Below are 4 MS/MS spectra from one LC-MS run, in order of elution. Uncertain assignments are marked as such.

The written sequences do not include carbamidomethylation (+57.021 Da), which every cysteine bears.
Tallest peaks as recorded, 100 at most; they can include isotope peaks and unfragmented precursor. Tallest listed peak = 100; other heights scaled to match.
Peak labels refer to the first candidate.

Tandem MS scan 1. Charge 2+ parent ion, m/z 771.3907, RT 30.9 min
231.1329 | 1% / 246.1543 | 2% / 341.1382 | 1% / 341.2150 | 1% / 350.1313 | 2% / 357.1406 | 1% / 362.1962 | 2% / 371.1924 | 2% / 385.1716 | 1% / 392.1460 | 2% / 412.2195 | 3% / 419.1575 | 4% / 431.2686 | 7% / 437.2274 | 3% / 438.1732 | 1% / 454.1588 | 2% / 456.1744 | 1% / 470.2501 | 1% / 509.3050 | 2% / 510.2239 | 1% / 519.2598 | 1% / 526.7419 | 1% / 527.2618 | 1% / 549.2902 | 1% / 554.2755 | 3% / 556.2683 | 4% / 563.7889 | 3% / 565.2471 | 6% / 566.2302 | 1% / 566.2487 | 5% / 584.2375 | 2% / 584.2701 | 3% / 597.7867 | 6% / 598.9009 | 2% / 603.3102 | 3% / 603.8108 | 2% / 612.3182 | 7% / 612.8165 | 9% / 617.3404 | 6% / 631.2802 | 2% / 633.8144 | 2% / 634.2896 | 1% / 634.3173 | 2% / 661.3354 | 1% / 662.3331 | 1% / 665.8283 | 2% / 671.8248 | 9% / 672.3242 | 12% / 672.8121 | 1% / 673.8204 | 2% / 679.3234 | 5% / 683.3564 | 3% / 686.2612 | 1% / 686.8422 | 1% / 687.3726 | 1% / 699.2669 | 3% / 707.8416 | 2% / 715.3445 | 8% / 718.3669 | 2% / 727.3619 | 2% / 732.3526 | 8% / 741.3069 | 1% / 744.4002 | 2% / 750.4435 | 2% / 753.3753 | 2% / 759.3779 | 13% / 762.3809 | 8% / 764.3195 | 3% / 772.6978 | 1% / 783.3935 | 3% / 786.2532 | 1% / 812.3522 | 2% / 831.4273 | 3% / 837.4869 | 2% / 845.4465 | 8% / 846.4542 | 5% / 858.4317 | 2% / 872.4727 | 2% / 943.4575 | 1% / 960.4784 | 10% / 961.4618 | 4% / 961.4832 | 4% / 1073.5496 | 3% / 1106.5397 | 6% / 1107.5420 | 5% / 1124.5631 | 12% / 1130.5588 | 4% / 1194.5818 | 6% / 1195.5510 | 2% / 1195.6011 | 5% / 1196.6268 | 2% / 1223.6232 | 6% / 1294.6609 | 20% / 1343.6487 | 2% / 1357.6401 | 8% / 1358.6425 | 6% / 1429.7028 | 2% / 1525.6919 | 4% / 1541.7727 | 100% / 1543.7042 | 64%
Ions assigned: {"246.1543": "y2", "371.1924": "y7-18(2+)", "412.2195": "b4", "556.2683": "b6", "662.3331": "y6", "671.8248": "y13(2+)", "672.3242": "y13(2+) 13C", "759.3779": "y7", "762.3809": "precursor-18(2+)", "783.3935": "b8", "872.4727": "y8", "1073.5496": "y10", "1130.5588": "y11", "1541.7727": "precursor"}
Hits: {"KAPDGSNLPGLMDAR": 0.90}
Modifications: none
Monoisotopic mass: 1540.7668 Da
Bond coverage: 8 of 14
Likely co-fragmented peptide: DAYSFDLDADGARK/2 at m/z 772.35, with b3 350.1313, y4 431.2686, b5 584.2375, y8 845.4465, y9 960.4784, y10 1107.5420, y12 1357.6401

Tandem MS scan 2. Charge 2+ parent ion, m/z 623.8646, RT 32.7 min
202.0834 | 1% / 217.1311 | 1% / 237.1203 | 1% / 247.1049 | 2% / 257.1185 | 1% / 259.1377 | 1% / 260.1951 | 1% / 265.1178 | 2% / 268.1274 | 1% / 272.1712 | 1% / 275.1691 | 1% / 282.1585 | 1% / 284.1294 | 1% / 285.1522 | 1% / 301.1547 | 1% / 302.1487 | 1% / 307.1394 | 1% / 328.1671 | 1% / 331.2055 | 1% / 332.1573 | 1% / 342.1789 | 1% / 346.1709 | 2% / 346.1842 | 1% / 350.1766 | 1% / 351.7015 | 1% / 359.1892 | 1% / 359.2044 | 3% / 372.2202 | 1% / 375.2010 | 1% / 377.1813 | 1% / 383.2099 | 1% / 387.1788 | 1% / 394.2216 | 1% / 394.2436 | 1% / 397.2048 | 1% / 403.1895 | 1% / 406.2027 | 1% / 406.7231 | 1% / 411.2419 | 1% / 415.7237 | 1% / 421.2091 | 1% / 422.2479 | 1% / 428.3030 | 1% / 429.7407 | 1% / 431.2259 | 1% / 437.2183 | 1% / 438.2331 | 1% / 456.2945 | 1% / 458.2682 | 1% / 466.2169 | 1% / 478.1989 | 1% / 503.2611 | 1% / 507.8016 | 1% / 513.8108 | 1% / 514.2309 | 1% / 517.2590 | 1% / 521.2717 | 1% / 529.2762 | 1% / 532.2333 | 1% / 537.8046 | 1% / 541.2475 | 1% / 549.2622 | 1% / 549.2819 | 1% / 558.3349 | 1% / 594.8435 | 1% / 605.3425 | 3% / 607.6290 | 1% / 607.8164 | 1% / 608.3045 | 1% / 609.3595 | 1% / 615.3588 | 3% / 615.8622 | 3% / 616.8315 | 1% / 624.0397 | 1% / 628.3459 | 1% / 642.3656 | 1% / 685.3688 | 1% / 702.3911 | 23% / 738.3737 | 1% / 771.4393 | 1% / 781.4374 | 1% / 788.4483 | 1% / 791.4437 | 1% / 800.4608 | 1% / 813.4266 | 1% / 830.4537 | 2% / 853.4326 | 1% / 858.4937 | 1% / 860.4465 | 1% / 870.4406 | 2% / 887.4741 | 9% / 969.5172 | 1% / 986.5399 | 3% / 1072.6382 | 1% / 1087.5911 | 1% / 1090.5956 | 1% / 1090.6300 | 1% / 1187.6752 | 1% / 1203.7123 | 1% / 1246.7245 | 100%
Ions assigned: -
Hits: not identified

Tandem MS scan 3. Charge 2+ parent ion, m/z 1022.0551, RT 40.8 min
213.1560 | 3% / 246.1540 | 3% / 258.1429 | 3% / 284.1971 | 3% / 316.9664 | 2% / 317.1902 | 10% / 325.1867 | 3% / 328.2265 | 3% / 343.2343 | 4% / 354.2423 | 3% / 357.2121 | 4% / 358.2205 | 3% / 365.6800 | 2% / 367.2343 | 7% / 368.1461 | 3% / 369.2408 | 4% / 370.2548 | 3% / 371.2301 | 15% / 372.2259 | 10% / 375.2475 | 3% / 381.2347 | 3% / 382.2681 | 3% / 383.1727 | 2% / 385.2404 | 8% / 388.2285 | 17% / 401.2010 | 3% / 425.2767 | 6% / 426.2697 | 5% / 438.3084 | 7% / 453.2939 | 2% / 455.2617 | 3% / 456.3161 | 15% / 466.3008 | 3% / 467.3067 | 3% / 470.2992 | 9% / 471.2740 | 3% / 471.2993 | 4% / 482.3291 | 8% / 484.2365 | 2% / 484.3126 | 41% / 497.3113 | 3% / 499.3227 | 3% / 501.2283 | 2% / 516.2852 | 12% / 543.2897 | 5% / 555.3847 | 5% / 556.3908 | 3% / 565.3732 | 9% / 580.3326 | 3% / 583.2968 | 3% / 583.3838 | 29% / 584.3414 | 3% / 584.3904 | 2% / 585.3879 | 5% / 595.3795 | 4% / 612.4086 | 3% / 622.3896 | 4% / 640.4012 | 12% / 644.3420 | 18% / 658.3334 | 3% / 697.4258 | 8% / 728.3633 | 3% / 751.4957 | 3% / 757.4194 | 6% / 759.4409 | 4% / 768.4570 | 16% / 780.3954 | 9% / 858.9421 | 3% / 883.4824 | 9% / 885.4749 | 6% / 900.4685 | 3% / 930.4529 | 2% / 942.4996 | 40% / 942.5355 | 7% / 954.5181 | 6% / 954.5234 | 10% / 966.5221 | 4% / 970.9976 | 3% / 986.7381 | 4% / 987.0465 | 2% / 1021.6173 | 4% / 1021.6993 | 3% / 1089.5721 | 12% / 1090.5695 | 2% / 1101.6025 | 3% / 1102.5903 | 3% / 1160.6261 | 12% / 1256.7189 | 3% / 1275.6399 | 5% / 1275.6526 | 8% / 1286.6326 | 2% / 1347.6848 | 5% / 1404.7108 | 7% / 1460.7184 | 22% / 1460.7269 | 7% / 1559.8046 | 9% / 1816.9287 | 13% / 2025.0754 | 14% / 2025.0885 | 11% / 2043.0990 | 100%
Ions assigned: {"246.1540": "y2", "258.1429": "internal TGV", "317.1902": "y3", "328.2265": "b3", "357.2121": "internal TGVV", "367.2343": "b4-18", "371.2301": "internal LTGV", "385.2404": "b4", "388.2285": "y4", "456.3161": "a5", "466.3008": "b5-18", "484.3126": "b5", "516.2852": "y5", "555.3847": "a6", "556.3908": "a6 13C", "565.3732": "b6-18", "583.3838": "b6", "584.3904": "b6 13C", "612.4086": "a7", "622.3896": "b7-18", "640.4012": "b7", "644.3420": "y6", "697.4258": "b8", "757.4194": "y7", "768.4570": "b9", "780.3954": "y16(2+)", "883.4824": "b10", "885.4749": "y8", "900.4685": "y19-17(2+)", "942.4996": "y9", "954.5234": "b11", "1089.5721": "y10", "1090.5695": "y10 13C", "1101.6025": "b12", "1160.6261": "y11", "1275.6399": "y12", "1460.7269": "y15", "1559.8046": "y16", "1816.9287": "y19", "2043.0990": "precursor"}
Hits: {"LLTGVVGGADAFGQLQQAAAR": 0.99}
Modifications: none
Monoisotopic mass: 2042.0909 Da
Bond coverage: 18 of 20

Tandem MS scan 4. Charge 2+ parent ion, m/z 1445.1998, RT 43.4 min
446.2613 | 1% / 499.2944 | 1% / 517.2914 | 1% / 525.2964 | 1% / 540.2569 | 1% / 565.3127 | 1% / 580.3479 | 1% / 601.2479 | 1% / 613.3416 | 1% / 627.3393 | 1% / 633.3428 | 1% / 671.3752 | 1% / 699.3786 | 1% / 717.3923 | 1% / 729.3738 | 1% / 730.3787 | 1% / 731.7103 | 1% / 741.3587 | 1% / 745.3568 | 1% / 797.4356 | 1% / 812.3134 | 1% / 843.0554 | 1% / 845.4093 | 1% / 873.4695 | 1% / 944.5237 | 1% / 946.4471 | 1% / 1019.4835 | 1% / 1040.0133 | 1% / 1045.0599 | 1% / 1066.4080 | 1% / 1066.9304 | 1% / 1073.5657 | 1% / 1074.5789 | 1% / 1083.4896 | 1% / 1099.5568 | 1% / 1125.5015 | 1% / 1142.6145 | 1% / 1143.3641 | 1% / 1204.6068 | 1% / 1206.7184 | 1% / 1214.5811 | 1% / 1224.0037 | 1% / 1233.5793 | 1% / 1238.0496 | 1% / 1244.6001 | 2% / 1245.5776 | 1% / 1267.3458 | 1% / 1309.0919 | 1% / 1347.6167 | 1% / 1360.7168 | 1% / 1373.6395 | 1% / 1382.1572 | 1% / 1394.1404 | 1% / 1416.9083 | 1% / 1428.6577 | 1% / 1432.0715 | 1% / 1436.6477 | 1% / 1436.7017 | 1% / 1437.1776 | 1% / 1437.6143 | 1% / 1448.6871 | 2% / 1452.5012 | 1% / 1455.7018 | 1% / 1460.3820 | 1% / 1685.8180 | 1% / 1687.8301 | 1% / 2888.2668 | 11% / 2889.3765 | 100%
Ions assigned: {"446.2613": "y4", "499.2944": "y5-18", "517.2914": "y5", "627.3393": "b8", "729.3738": "y7", "730.3787": "y7 13C", "944.5237": "b11", "1073.5657": "b12", "1204.6068": "b13", "1244.6001": "y12", "1373.6395": "y13", "1436.7017": "precursor-17(2+)", "1685.8180": "y16", "2889.3765": "precursor"}
Hits: {"GAALGGVTAVFEMPNTEPTTTDPDALADK": 0.60}

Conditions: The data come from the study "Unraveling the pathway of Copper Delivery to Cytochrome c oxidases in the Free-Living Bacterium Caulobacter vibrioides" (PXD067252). Organism: Caulobacter vibrioides NA1000. Recorded for this sample: strain: NA1000; material: whole cells. The proteins had been digested by trypsin. Source instrument: timsTOF Pro.